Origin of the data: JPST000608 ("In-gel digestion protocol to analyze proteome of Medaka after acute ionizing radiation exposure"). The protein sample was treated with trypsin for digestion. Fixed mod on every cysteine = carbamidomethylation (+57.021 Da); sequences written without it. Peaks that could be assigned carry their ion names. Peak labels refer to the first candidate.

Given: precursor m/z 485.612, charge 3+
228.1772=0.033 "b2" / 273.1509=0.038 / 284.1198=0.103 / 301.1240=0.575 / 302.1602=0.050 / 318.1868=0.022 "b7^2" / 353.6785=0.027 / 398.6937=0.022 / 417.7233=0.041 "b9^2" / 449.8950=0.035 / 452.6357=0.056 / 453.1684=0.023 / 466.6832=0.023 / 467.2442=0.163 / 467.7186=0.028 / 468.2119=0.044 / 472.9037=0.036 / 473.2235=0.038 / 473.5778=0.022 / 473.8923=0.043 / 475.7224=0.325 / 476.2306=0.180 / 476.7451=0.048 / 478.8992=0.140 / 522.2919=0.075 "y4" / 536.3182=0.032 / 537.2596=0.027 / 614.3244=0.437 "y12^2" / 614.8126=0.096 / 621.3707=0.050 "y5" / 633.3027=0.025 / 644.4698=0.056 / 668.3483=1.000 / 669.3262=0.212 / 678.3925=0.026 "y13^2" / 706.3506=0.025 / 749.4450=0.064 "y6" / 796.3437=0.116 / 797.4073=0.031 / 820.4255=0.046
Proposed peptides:
1. VKGGGHVAQVYAIR, probable, 90%
Modified residues: none
Calculated monoisotopic mass: 1453.8154 Da
Intensity explained: 17%
Backbone bonds with an ion: 6 of 13
Observed mass: 1453.814 Da